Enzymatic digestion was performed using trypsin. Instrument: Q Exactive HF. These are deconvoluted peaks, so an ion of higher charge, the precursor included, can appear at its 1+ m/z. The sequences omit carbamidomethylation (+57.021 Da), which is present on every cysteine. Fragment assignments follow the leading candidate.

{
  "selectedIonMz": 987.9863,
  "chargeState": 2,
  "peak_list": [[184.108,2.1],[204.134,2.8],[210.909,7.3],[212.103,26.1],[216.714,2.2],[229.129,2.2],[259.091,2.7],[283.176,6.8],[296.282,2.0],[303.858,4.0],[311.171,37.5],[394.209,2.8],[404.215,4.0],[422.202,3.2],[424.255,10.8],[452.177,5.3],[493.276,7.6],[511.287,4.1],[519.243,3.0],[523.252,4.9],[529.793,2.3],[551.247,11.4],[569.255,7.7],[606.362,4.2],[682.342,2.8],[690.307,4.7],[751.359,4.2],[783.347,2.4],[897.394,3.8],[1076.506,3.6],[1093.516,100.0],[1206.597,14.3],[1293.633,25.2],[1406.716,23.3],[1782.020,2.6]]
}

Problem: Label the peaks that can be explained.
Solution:
  204.134 y2 +GK
  404.215 y4 +AE
  519.243 y5 +D
  783.347 y7 +TY
  897.394 y8 +N
  1093.516 y10 +PV
  1206.597 y11 +I
  1293.633 y12 +S
  1406.716 y13 +L
  259.091 b2 +EE
  569.255 b5 +PNV
  682.342 b6 +L
  452.177 b4-H2O
  551.247 b5-H2O
  751.359 b7-H2O
  184.108 int(PN-CO)
  212.103 int(PN)
  311.171 int(PNV)
  424.255 int(PNVL)
  511.287 int(PNVLS)
  690.307 int(PVNTYD)

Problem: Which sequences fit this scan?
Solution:
1. EEPNVLSIPVNTYDAEGK - confident, 99%

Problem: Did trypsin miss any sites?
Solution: Missed cleavages: none.

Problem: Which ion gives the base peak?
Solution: m/z 1093.516 is labelled y10, which refers to the last 10 residues (PVNTYDAEGK), charge 1+.